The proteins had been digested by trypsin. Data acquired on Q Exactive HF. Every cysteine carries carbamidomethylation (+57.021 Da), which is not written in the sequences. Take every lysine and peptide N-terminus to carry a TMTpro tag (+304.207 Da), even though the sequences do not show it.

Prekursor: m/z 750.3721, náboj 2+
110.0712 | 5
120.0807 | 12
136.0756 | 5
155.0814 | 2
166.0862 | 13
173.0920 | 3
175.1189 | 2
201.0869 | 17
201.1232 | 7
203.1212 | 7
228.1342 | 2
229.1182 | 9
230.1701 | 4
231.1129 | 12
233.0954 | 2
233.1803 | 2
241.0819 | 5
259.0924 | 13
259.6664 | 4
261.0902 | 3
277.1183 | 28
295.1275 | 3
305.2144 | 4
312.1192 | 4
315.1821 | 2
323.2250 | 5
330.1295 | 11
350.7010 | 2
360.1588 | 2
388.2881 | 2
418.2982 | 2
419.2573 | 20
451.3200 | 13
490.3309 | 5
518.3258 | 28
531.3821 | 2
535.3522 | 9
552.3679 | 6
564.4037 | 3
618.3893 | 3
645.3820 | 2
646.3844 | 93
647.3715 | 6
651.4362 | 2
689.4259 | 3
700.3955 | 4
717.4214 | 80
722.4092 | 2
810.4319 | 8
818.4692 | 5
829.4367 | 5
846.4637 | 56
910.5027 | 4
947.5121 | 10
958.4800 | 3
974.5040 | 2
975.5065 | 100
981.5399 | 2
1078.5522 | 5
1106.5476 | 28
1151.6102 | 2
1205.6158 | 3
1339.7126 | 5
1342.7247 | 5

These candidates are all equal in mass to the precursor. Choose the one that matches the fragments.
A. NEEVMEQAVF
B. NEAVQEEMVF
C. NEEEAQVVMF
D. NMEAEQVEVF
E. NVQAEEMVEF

NVQAEEMVEF, option E. Match counts for b and y ions: 2 for A, 4 for B, 2 for C, 3 for D and 10 for E.

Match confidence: 0.99
Annotation: 120.0807 (immonium F) | 166.0862 (y1) | 173.0920 (internal AE-CO) | 201.0869 (internal AE) | 201.1232 (internal VE-CO) | 228.1342 (internal VQ) | 229.1182 (internal VE) | 233.0954 (internal EM-CO) | 241.0819 (internal EE-H2O) | 259.0924 (internal EE) | 261.0902 (internal EM) | 277.1183 (y2-H2O) | 295.1275 (y2) | 305.2144 (tag ion) | 312.1192 (internal AEE-H2O) | 330.1295 (internal AEE) | 360.1588 (internal EMV) | 419.2573 (b1) | 490.3309 (a2) | 518.3258 (b2) | 618.3893 (a3) | 646.3844 (b3) | 689.4259 (a4) | 700.3955 (b4-NH3) | 717.4214 (b4) | 818.4692 (a5) | 829.4367 (b5-NH3) | 846.4637 (b5) | 947.5121 (a6) | 958.4800 (b6-NH3) | 975.5065 (b6) | 1078.5522 (a7) | 1106.5476 (b7) | 1205.6158 (b8)